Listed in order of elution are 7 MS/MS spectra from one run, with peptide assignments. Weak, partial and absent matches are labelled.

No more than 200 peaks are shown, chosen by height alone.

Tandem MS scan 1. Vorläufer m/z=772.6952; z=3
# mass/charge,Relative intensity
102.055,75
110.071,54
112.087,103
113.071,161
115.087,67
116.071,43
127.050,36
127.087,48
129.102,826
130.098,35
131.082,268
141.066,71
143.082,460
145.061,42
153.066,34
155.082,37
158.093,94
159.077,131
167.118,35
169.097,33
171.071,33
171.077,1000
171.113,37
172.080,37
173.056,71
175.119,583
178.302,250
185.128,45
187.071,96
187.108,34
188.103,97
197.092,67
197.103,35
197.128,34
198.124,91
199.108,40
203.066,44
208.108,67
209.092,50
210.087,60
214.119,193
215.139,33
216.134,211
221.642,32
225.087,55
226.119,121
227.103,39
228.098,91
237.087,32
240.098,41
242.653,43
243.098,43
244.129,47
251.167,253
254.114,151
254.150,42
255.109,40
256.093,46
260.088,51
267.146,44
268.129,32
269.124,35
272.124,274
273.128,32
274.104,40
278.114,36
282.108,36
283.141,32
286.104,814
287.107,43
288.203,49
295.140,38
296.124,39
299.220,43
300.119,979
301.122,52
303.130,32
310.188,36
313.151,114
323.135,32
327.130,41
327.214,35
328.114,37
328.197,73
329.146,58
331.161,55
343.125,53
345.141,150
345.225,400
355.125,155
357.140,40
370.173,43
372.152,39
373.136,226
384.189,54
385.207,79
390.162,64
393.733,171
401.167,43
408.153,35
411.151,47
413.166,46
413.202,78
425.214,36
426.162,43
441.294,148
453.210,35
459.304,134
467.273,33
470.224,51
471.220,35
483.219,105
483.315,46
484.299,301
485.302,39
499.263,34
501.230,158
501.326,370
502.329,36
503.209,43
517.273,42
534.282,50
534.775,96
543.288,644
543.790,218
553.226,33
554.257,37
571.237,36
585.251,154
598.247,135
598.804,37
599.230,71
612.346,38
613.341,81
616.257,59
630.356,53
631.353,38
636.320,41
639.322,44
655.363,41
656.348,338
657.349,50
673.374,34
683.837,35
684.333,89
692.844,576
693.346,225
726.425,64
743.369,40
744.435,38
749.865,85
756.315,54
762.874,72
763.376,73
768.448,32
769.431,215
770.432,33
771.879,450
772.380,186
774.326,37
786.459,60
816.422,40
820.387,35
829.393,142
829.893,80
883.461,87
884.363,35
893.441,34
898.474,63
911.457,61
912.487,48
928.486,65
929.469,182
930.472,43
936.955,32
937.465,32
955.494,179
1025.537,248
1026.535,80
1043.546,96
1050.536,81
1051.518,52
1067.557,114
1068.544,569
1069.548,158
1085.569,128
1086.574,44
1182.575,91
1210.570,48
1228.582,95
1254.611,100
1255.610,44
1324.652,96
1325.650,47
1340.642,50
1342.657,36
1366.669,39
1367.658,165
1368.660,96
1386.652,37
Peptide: GTP[Oxidation]GDSKDGTP[Oxidation]GEP[Oxidation]GEIGDRGLR
Confidence: 0.75
Measured neutral mass: 2315.064 Da
Fragment matches:
  102.06 imm. E
  112.09 imm. R-NH3
  131.08 a2
  141.07 b2-H2O
  143.08 int(P[Oxidation]G-CO)
  145.06 int(GD-CO)
  158.09 y1-NH3
  159.08 b2
  171.08 int(P[Oxidation]G)
  171.11 int(IG)
  172.08 int(P[Oxidation]G) iso1
  173.06 int(GD)
  175.12 y1
  187.07 int(GE)
  198.12 int(SK-H2O)
  203.07 int(DS)
  216.13 int(SK)
  225.09 int(EP[Oxidation]-H2O)
  242.65 y4-NH3(2+)
  243.10 int(EP[Oxidation])
  244.13 a3
  251.17 y4(2+)
  254.11 b3-H2O
  256.09 int(DGT-H2O)
  260.09 int(GDS)
  272.12 b3
  273.13 b3 iso1
  274.10 int(DGT)
  282.11 int(P[Oxidation]GE-H2O)
  286.10 int(P[Oxidation]GD)
  287.11 int(P[Oxidation]GD) iso1
  288.20 y2
  300.12 int(P[Oxidation]GE)
  301.12 int(P[Oxidation]GE) iso1
  313.15 int(DSK-H2O)
  327.21 y3-H2O
  328.20 y3-NH3
  329.15 b4
  331.16 int(DSK)
  345.23 y3
  357.14 int(GEP[Oxidation]G)
  373.14 int(P[Oxidation]GDS)
  393.73 y7(2+)
  401.17 int(TP[Oxidation]GE)
  413.17 int(P[Oxidation]GEP[Oxidation])
  413.20 int(P[Oxidation]GEI)
  426.16 b5-H2O
  470.22 int(P[Oxidation]GEIG)
  483.32 y4-H2O
  484.30 y4-NH3
  485.30 y4-NH3 iso1
  501.23 int(P[Oxidation]GDSK)
  501.33 y4
  502.33 y4 iso1
  534.28 y10-H2O(2+)
  534.78 y10-NH3(2+)
  543.29 y10(2+)
  543.79 y10(2+) iso1
  585.25 int(P[Oxidation]GEIGD)
  598.80 y11-H2O(2+)
  599.23 int(P[Oxidation]GEP[Oxidation]GE)
  616.26 b13(2+)
  636.32 y12(2+)
  655.36 y6-H2O
  656.35 y6-NH3
  657.35 y6-NH3 iso1
  673.37 y6
  683.84 y13-H2O(2+)
  684.33 y13-NH3(2+)
  692.84 y13(2+)
  693.35 y13(2+) iso1
  743.37 y14(2+)
  756.32 b8-H2O
  762.87 y15-H2O(2+)
  763.38 y15-H2O(2+) iso1
  768.45 y7-H2O
  769.43 y7-NH3
  770.43 y7-NH3 iso1
  774.33 b8
  786.46 y7
  820.39 y16-H2O(2+)
  829.39 y16(2+)
  829.89 y16(2+) iso1
  893.44 y17(2+)
  898.47 y8-NH3
  936.96 y18(2+)
  937.47 y18(2+) iso1
  955.49 y9-NH3
  1067.56 y10-H2O
  1068.54 y10-NH3
  1069.55 y10-NH3 iso1
  1085.57 y10
  1086.57 y10 iso1
  1254.61 y12-NH3
  1255.61 y12-NH3 iso1
  1366.67 y13-H2O
  1367.66 y13-NH3
  1368.66 y13-NH3 iso1

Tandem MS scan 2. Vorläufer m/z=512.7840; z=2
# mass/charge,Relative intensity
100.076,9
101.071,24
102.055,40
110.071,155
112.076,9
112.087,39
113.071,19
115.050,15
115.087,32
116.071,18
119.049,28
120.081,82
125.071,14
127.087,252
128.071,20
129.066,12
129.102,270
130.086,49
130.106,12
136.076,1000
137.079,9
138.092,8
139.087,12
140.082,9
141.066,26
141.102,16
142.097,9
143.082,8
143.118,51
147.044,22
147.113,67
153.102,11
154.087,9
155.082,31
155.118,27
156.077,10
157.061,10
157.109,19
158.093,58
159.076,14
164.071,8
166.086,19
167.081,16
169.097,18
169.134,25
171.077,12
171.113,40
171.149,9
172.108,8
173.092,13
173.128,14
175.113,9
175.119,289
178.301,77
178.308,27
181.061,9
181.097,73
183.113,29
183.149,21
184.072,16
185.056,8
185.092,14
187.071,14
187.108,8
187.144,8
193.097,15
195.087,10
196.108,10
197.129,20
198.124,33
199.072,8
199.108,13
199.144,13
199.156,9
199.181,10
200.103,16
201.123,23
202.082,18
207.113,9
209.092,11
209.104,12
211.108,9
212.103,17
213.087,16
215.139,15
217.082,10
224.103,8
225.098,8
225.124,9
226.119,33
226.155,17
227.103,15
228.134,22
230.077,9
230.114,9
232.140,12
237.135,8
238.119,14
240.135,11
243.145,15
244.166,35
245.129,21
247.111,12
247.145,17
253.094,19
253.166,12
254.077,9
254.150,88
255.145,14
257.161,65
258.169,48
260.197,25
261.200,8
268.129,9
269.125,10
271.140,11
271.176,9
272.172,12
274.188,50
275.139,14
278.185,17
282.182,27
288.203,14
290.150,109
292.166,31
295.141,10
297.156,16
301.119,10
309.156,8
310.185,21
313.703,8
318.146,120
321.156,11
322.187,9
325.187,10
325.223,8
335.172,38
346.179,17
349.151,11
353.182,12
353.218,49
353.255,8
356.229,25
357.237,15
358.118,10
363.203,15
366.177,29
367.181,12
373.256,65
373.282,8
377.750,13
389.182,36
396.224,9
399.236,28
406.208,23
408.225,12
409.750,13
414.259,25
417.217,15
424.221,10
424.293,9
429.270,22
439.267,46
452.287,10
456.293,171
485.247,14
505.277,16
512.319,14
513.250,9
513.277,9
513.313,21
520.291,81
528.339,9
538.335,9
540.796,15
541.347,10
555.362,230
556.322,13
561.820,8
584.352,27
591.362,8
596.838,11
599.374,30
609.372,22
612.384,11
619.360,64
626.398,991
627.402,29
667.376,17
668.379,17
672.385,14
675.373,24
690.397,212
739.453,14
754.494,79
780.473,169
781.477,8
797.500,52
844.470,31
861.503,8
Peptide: YK[Carbamyl]AVM[Oxidation]VVR
Confidence: 0.80
Other contenders: [Carbamyl]-YKAVM[Oxidation]VVR, probability 0.10
Organism: Scylla paramamosain
Measured neutral mass: 1023.553 Da
Fragment matches, assuming the first:
  112.09 imm. R-NH3
  136.08 imm. Y
  137.08 imm. Y iso1
  157.11 y1-H2O
  158.09 y1-NH3
  175.12 y1
  257.16 y2-NH3
  274.19 y2
  278.19 y5-CH4SO(2+)
  310.19 y5(2+)
  318.15 b2-NH3
  335.17 b2
  346.18 int(VM[Oxidation]V)
  356.23 y3-NH3
  373.26 y3
  389.18 b3-NH3
  406.21 b3
  417.22 b7-NH3(2+)
  456.29 y4-CH4SO
  505.28 b4
  520.29 y4
  555.36 y5-CH4SO
  619.36 y5
  626.40 y6-CH4SO
  627.40 y6-CH4SO iso1
  690.40 y6
  797.50 y7-CH4SO
  844.47 y7-NH3
  861.50 y7

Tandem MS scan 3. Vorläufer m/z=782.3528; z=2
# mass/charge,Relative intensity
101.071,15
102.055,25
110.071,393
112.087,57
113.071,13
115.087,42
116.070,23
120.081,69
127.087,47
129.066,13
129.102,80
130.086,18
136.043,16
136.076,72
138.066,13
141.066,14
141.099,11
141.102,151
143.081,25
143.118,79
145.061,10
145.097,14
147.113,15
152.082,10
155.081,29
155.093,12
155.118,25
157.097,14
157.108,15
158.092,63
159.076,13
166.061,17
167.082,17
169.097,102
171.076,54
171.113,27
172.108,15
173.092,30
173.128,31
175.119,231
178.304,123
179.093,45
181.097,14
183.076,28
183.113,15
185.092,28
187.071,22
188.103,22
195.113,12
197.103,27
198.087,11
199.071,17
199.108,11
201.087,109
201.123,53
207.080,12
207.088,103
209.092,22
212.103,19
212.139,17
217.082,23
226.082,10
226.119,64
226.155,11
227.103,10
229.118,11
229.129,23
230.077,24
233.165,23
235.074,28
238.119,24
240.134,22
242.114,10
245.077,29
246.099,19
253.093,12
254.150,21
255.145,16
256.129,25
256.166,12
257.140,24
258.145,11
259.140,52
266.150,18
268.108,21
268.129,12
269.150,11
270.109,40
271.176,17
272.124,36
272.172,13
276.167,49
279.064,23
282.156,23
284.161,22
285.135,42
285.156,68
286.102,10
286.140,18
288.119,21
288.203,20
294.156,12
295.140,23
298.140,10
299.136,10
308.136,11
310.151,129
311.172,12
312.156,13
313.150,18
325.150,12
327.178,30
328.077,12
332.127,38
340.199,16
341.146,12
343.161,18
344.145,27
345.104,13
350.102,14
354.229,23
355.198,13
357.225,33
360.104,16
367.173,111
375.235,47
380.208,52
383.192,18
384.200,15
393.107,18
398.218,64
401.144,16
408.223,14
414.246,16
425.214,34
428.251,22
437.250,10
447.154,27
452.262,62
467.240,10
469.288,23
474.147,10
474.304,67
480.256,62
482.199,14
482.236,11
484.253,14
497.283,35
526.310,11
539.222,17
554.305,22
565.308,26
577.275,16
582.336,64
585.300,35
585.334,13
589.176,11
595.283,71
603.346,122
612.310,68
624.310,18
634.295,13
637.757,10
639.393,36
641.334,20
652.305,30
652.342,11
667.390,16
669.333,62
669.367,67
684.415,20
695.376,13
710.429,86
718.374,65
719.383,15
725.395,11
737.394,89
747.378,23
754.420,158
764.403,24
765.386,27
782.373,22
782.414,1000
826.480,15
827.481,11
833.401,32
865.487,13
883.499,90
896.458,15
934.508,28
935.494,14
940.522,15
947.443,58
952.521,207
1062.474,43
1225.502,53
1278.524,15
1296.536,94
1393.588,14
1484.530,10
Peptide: GLPAM[Dioxidation]DNDDEVVTR
Confidence: 0.90
Monoisotopic mass: 1562.6883 Da
Organism: Scylla paramamosain
Measured neutral mass: 1562.691 Da
Fragment matches:
  102.06 imm. E
  112.09 imm. R-NH3
  143.12 a2
  157.11 y1-H2O
  158.09 y1-NH3
  171.11 b2
  175.12 y1
  259.14 y2-NH3
  276.17 y2
  332.13 int(PAM[Dioxidation])
  344.15 int(DEV)
  345.10 int(DND)
  350.10 int(AM[Dioxidation]D)
  357.23 y3-H2O
  360.10 int(DDE)
  375.24 y3
  393.11 int(M[Dioxidation]DN)
  447.15 int(PAM[Dioxidation]D)
  474.15 int(NDDE)
  474.30 y4
  585.33 y5-H2O
  603.35 y5
  718.37 y6
  719.38 y6 iso1
  833.40 y7
  947.44 y8
  1062.47 y9
  1225.50 y10
  1278.52 y11-H2O
  1296.54 y11
  1393.59 y12

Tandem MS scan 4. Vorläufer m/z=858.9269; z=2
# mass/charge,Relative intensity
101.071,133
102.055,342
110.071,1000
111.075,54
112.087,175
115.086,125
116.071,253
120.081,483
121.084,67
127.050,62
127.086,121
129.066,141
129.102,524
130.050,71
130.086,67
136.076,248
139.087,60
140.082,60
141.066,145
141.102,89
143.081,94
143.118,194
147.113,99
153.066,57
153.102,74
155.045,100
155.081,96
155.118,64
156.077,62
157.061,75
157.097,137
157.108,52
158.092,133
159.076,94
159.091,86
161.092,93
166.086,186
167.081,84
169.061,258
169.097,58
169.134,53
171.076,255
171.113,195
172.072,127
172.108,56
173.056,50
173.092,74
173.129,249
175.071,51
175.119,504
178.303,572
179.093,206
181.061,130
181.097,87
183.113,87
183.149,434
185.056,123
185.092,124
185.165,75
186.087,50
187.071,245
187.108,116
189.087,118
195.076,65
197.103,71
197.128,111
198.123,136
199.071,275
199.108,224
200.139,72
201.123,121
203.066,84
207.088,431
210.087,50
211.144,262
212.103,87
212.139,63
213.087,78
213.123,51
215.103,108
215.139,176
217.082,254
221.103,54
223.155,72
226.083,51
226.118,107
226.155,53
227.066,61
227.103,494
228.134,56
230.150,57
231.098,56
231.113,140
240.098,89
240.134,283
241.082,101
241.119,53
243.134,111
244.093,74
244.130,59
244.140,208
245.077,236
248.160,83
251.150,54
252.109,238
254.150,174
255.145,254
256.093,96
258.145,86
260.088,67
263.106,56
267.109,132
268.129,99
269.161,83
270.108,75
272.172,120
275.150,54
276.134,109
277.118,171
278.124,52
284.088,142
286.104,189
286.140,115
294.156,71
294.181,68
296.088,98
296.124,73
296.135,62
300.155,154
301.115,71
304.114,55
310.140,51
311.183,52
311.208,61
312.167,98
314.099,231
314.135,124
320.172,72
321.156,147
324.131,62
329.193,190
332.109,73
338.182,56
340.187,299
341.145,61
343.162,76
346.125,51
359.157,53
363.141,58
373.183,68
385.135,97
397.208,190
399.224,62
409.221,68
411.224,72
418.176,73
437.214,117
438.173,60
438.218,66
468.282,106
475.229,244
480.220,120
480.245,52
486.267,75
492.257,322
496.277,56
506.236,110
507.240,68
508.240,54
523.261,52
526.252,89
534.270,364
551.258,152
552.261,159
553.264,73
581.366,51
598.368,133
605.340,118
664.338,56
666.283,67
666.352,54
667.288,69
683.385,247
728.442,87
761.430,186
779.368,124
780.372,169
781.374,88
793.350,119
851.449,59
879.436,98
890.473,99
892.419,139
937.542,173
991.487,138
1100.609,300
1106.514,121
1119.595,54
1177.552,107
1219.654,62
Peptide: LSPELADVVGSDVM[Dioxidation]PR
Confidence: 0.40
Measured neutral mass: 1715.839 Da
Fragment matches:
  102.06 imm. E
  112.09 imm. R-NH3
  157.11 y1-H2O
  158.09 y1-NH3
  173.13 a2
  175.12 y1
  183.11 b2-H2O
  201.12 b2
  255.15 y2-NH3
  272.17 y2
  418.18 y3-NH3
  534.27 y4
  793.35 y7
  892.42 y8
  991.49 y9
  1106.51 y10
  1177.55 y11

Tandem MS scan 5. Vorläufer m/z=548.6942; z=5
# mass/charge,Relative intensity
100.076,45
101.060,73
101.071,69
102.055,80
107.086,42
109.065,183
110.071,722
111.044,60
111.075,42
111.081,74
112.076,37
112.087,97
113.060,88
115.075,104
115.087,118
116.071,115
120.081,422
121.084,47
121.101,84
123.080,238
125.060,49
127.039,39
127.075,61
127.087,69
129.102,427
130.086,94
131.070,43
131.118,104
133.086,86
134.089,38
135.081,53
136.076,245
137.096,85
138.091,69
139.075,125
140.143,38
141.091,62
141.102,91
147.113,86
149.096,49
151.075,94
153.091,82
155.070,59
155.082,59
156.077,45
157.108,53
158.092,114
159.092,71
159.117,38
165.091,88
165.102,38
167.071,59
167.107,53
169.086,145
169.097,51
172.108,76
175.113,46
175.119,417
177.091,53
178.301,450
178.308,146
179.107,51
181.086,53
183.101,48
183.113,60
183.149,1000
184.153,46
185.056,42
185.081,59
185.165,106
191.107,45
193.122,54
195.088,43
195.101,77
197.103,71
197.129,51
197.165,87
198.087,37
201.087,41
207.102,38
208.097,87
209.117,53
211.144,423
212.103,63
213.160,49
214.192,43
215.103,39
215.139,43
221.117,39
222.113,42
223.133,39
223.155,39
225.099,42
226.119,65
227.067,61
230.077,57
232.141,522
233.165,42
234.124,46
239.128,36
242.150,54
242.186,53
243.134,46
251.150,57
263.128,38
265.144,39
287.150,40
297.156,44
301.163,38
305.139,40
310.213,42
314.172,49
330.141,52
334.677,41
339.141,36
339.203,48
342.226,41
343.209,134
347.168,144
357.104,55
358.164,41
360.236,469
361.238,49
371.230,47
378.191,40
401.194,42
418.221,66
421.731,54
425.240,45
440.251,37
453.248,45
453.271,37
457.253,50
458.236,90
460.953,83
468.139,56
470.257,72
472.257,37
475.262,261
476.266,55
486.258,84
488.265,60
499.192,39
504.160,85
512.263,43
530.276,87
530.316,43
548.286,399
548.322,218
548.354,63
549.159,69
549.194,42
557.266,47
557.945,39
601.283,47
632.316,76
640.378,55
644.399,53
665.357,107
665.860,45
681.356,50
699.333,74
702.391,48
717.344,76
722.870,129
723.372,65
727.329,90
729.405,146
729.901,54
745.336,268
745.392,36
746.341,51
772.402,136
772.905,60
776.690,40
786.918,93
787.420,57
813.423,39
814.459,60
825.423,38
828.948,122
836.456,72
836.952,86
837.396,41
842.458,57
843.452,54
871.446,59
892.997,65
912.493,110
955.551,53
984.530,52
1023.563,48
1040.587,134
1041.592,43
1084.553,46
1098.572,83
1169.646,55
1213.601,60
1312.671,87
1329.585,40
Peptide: KLEDDSGLPLVDNFRPLQNLN[Deamidated]GRK
Confidence: 0.90
Monoisotopic mass: 2738.4351 Da
Organism: Scylla paramamosain
Measured neutral mass: 2738.435 Da
Fragment matches:
  101.07 imm. Q
  102.06 imm. E
  112.09 imm. R-NH3
  120.08 imm. F
  121.08 imm. F iso1
  129.10 y1-H2O
  130.09 y1-NH3
  147.11 y1
  159.09 y4(3+)
  172.11 y3-NH3(2+)
  214.19 a2
  242.19 b2
  310.21 int(PLV)
  339.20 int(PLQ)
  342.23 y3-H2O
  343.21 y3-NH3
  358.16 int(LED)
  360.24 y3
  361.24 y3 iso1
  371.23 b3
  418.22 int(NFR)
  425.24 int(PLVD)
  453.25 int(PLQN)
  457.25 y4-H2O
  458.24 y4-NH3
  475.26 y4
  476.27 y4 iso1
  486.26 b4
  601.28 b5
  681.36 int(PLQNLN[Deamidated])
  702.39 y6
  717.34 a7
  727.33 b7-H2O
  729.41 y12(2+)
  729.90 y12(2+) iso1
  745.34 b7
  746.34 b7 iso1
  786.92 y13(2+)
  787.42 y13(2+) iso1
  813.42 y7-NH3
  836.46 y14(2+)
  836.95 y14(2+) iso1
  893.00 y15(2+)
  1023.56 y9-NH3
  1040.59 y9
  1041.59 y9 iso1

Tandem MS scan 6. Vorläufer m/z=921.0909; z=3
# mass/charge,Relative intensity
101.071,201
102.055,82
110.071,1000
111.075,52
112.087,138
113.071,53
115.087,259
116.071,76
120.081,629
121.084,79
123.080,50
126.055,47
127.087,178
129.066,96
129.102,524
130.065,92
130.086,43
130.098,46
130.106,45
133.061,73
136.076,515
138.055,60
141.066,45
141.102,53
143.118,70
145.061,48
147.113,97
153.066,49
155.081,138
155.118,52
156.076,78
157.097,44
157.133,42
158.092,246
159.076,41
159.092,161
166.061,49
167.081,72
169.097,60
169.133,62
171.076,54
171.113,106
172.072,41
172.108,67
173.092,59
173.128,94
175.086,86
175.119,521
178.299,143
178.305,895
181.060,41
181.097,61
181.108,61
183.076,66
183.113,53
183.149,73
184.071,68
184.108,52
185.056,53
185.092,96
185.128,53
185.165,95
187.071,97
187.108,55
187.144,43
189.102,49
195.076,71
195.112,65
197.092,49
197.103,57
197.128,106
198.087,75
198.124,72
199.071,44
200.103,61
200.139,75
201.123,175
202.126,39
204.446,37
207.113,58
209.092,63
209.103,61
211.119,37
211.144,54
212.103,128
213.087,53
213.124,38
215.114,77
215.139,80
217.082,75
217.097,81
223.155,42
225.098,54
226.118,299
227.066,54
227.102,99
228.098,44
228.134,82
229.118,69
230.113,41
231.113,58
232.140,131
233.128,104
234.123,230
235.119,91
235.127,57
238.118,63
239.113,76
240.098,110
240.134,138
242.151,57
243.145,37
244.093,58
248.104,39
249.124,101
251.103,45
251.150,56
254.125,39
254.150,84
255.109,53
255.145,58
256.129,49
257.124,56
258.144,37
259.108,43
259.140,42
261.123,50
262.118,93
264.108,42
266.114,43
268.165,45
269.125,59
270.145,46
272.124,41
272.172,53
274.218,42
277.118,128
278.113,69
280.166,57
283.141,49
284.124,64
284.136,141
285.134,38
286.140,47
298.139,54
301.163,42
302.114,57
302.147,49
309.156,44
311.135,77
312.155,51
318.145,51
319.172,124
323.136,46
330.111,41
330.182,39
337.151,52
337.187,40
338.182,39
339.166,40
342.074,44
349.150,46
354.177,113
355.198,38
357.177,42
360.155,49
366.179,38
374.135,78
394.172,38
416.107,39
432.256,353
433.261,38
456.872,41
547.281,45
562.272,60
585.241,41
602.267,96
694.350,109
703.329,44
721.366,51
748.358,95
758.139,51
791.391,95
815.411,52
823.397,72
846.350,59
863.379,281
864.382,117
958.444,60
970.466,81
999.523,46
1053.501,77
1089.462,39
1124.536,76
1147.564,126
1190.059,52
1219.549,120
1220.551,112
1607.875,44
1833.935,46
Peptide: NFSGRWDIQDPQQAM[Oxidation]FEFDLSGR at M+1
Confidence: 0.95
Monoisotopic mass: 2759.2398 Da
Measured neutral mass: 2760.251 Da (M+1 peak)
Fragment matches:
  101.07 imm. Q
  102.06 imm. E
  112.09 imm. R-NH3
  120.08 imm. F
  121.08 imm. F iso1
  158.09 y1-NH3
  159.09 imm. W
  175.12 y1
  215.11 y2-NH3
  232.14 y2
  234.12 a2
  235.13 a2 iso1
  240.13 int(LSG-H2O)
  258.14 int(LSG)
  262.12 b2
  301.16 y3-H2O
  302.15 y3-NH3
  319.17 y3
  339.17 y6-NH3(2+)
  349.15 b3
  354.18 int(PQQ)
  357.18 int(DIQ)
  432.26 y4
  433.26 y4 iso1
  547.28 y5
  562.27 b5
  694.35 y6
  748.36 b6
  823.40 y7
  846.35 b7-NH3
  863.38 b7
  864.38 b7 iso1
  958.44 b8-H2O
  970.47 y8
  1053.50 y9-CH4SO
  1124.54 y10-CH4SO
  1219.55 b10
  1220.55 b10 iso1

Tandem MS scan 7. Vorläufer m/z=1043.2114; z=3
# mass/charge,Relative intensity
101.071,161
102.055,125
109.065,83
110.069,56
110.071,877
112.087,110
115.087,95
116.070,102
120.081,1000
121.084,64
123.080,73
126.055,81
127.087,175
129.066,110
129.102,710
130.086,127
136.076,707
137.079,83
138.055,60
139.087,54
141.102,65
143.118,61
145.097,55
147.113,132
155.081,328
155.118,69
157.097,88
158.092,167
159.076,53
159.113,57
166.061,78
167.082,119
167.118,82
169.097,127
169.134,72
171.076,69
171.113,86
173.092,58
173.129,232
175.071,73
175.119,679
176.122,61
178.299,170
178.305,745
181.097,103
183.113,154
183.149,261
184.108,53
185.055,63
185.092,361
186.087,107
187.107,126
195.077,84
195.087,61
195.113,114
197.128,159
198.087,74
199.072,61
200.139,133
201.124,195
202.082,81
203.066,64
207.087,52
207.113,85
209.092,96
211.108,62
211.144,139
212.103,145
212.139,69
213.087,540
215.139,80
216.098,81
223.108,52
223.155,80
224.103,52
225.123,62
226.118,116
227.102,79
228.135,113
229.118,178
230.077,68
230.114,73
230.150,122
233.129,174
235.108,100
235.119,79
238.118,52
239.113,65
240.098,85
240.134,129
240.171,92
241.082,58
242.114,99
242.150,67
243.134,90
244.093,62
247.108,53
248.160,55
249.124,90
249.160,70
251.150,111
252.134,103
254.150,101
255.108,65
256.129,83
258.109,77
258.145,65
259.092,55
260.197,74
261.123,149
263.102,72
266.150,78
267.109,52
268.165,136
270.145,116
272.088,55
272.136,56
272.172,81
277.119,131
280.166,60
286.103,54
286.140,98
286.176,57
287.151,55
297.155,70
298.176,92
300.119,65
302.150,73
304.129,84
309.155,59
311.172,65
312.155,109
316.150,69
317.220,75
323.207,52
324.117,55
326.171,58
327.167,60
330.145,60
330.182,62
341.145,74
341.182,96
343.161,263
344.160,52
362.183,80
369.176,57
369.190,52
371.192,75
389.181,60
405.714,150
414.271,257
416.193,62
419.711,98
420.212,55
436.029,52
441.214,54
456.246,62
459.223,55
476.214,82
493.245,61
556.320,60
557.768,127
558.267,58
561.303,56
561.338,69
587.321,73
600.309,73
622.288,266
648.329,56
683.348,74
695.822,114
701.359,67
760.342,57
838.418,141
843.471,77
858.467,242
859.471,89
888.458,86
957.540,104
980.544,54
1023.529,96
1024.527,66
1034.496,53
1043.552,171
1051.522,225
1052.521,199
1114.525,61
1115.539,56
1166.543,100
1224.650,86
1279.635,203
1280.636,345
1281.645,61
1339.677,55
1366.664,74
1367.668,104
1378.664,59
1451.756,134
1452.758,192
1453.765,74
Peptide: IDNIFREYIDSLPPYTKEQLEFPGIK at M+2
Confidence: 0.80
Measured neutral mass: 3126.612 Da (M+2 peak)
Fragment matches:
  101.07 imm. Q
  102.06 imm. E
  112.09 imm. R-NH3
  120.08 imm. F
  121.08 imm. F iso1
  129.10 y1-H2O
  130.09 y1-NH3
  136.08 imm. Y
  137.08 imm. Y iso1
  147.11 y1
  159.11 y3(2+)
  201.12 a2
  211.11 b2-H2O
  229.12 b2
  260.20 y2
  268.17 int(PGI)
  280.17 int(SLP-H2O)
  298.18 int(SLP)
  302.15 int(FPG)
  316.15 int(IDS)
  317.22 y3
  343.16 b3
  371.19 int(EQL)
  414.27 y4
  456.25 b4
  459.22 int(PPYT)
  561.34 y5
  587.32 int(PPYTK)
  888.46 b7
  1023.53 a8
  1024.53 a8 iso1
  1034.50 b8-NH3
  1051.52 b8
  1052.52 b8 iso1
  1279.64 b10
  1280.64 b10 iso1
  1281.65 b10 iso2
  1366.66 b11
  1367.67 b11 iso1

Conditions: Source species: Scylla paramamosain. The sample was digested using trypsin. Setup: Orbitrap Fusion Lumos, HCD.